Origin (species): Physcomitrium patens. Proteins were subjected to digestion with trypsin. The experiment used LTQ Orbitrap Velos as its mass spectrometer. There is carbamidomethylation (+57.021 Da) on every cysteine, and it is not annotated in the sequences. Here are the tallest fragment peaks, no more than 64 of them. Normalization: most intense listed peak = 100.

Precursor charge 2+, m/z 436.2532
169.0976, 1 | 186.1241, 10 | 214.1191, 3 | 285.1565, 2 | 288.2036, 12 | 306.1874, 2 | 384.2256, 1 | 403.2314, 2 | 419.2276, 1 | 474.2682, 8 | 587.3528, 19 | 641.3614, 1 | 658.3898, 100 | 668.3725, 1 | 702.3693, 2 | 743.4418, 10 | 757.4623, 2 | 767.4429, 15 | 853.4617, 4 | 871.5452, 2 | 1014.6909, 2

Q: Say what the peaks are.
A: 288.2036 -> y2; 403.2314 -> y3; 474.2682 -> y4; 587.3528 -> y5; 658.3898 -> y6; 757.4623 -> y7; 214.1191 -> b2; 285.1565 -> b3; 641.3614 -> y6-NH3; 186.1241 -> a2

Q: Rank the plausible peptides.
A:
1) NVALADLR (confidence 0.99)

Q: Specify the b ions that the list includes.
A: b2 and b3.